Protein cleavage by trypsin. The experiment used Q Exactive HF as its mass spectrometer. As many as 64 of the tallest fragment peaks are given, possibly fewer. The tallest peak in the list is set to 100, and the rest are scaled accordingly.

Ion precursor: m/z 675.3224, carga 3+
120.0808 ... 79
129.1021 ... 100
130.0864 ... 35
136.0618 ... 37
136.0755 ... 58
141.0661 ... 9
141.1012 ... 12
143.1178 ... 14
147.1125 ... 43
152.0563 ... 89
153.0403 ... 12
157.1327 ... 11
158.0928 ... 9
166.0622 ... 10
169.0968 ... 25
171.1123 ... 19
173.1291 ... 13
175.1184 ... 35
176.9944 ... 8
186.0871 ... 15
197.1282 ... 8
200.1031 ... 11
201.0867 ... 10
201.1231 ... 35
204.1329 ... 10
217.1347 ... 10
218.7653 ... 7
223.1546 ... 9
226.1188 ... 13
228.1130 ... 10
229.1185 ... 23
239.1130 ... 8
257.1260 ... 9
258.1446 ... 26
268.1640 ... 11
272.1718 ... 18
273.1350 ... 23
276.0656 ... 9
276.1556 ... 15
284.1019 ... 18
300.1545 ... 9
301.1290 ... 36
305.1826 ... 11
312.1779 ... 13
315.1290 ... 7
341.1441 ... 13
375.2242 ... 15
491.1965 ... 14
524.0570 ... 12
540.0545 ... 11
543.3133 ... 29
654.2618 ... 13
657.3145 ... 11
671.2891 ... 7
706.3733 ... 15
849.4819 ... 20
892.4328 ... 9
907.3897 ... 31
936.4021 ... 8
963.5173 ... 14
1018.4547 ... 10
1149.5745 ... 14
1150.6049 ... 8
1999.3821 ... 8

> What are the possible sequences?
YHDTHHIDLADYPAVEK (high)

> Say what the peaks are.
129.1021 y1-H2O; 136.0755 imm. Y; 147.1125 y1; 301.1290 b2; 130.0864 y1-NH3; 543.3133 y5; 258.1446 y2-H2O; 273.1350 a2; 706.3733 y6; 375.2242 y3; 276.1556 y2; 491.1965 internal-HDTH; 654.2618 b5; 268.1640 internal-PAV; 300.1545 internal-DLA; 892.4328 y8

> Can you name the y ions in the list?
y1, y2, y3, y5, y6 and y8.